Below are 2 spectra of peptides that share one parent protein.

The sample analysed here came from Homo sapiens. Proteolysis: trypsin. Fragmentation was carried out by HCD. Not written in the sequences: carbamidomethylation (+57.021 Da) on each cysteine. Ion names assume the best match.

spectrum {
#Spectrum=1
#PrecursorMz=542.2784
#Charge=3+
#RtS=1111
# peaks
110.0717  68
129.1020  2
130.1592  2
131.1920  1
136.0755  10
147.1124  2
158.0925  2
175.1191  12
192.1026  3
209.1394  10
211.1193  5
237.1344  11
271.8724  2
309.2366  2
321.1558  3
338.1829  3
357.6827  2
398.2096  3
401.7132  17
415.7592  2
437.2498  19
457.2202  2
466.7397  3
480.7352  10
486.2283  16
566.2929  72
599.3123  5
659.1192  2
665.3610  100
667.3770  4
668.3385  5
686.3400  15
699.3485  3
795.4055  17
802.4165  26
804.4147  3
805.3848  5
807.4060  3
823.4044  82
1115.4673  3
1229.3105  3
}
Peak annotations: 110.0717: imm. H, 136.0755: imm. Y, 158.0925: y1-NH3, 175.1191: y1, 209.1394: internal HV-CO, 211.1193: b2-NH3, 237.1344: internal HV, 321.1558: y2-NH3, 338.1829: y2, 401.7132: y6(2+), 437.2498: y3, 480.7352: b8(2+), 486.2283: b4, 566.2929: y4, 599.3123: b5, 665.3610: y5, 668.3385: b6-H2O, 686.3400: b6, 699.3485: y11(2+), 795.4055: a7, 802.4165: y6, 805.3848: b7-H2O, 823.4044: b7
Proposed peptide: AREELSHHVEVYR (prob. 99%)

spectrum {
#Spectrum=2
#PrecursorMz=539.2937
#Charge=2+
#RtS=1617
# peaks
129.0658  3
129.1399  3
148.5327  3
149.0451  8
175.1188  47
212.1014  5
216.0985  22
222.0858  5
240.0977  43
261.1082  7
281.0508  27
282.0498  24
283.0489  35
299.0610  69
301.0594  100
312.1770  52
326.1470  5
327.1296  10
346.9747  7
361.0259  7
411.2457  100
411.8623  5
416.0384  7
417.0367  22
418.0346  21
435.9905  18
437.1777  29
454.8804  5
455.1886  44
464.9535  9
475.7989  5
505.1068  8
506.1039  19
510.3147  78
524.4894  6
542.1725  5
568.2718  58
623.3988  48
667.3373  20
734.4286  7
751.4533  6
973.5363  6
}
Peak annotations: 175.1188: y1, 212.1014: a2, 216.0985: internal QS, 222.0858: b2-H2O, 240.0977: b2, 312.1770: y2, 327.1296: b3, 411.2457: y3, 437.1777: b4-H2O, 455.1886: b4, 510.3147: y4, 568.2718: b5, 623.3988: y5, 667.3373: b6, 734.4286: y6-NH3, 751.4533: y6
Proposed peptide: [Gln->pyro-Glu]-QQSQLVVHR (prob. 99%)

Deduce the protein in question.
Zinc finger protein 544 (ZNF544, Q6NX49).

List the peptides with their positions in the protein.
AREELSHHVEVYR (99-111), QQSQLVVHR (699-707).

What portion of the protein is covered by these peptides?
covered=22; length=715 residues; coverage=3%